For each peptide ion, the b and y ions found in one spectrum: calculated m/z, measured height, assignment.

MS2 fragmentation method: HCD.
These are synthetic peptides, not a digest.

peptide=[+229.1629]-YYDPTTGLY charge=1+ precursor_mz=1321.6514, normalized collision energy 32
393.234 14 b1+
556.297 11 b2+
651.335 3 y6+
671.324 100 b3+
768.377 2 b4+
869.424 7 b5+
970.472 4 b6+
1027.493 9 b7+
1140.578 6 b8+

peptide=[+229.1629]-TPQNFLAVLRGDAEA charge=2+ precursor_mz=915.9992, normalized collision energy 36
331.218 100 b1+
556.329 8 b3+
670.372 16 b4+
685.411 13 b10++
731.368 6 y7+
750.894 6 y14++
771.435 46 b12++
806.954 7 b13++
817.441 15 b5+
830.437 11 y8+
871.475 15 b14++
901.474 19 y9+
930.525 13 b6+
1001.562 18 b7+
1014.558 16 y10+
1100.630 10 b8+
1161.626 13 y11+
1213.714 4 b9+
1275.669 19 y12+
1403.728 6 y13+
1500.781 68 y14+
1541.864 9 b12+

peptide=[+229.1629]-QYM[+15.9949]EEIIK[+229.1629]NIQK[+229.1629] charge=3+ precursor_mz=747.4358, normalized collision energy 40
358.229 100 b1+
376.276 61 y1+
504.334 56 y2+
521.292 39 b2+
544.863 19 y5++
601.405 17 y6++
617.418 26 y3+
657.947 15 y7++
668.328 3 b3+
722.469 11 y8++
731.461 53 y4+
786.990 9 y9++
797.370 4 b4+
812.444 4 b9++
926.413 11 b5+
933.016 3 b11++
1039.497 5 b6+
1088.719 13 y5+
1201.803 11 y6+
1314.887 3 y7+
1865.024 7 b11+

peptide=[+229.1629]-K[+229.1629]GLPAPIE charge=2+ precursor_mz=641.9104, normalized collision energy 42
148.060 7 y1+
261.145 27 y2+
358.197 41 y3+
427.797 34 b4++
429.234 5 y4+
463.315 100 b5++
511.842 5 b6++
587.428 24 b1+
644.450 37 b2+
757.534 39 b3+
854.586 5 b4+
925.624 12 b5+

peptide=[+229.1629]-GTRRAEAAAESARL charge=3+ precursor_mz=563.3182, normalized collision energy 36
132.102 22 y1+
350.724 44 b4++
386.243 33 b5++
446.272 78 y4+
450.764 89 b6++
486.283 22 b7++
521.801 22 b8++
572.807 56 y11++
575.315 22 y5+
621.841 67 b10++
646.352 22 y6+
650.858 11 y12++
665.357 44 b11++
700.876 100 b12++
701.381 78 y13++
717.389 33 y7+
788.426 56 y8+
917.469 11 y9+
988.506 22 y10+

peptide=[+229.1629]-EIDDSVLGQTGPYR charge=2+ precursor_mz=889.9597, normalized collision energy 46
175.119 59 y1+
338.182 4 y2+
359.213 100 b1+
435.235 11 y3+
472.297 23 b2+
492.257 25 y4+
587.324 41 b3+
593.304 10 y5+
702.351 94 b4+
721.363 3 y6+
778.384 7 y7+
789.383 65 b5+
888.451 26 b6+
891.468 6 y8+
990.537 3 y9+
1001.535 7 b7+
1058.557 5 b8+
1077.569 20 y10+
1186.615 1 b9+
1192.596 8 y11+
1307.623 2 y12+
1420.707 2 y13+

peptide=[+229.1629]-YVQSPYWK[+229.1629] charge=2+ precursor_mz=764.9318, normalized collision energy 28
376.276 83 y1+
393.234 94 b1+
492.302 61 b2+
562.355 76 y2+
620.361 76 b3+
707.393 67 b4+
725.418 21 y3+
804.445 36 b5+
822.471 100 y4+
909.503 51 y5+
967.509 35 b6+
1037.562 31 y6+
1136.630 30 y7+
1153.588 19 b7+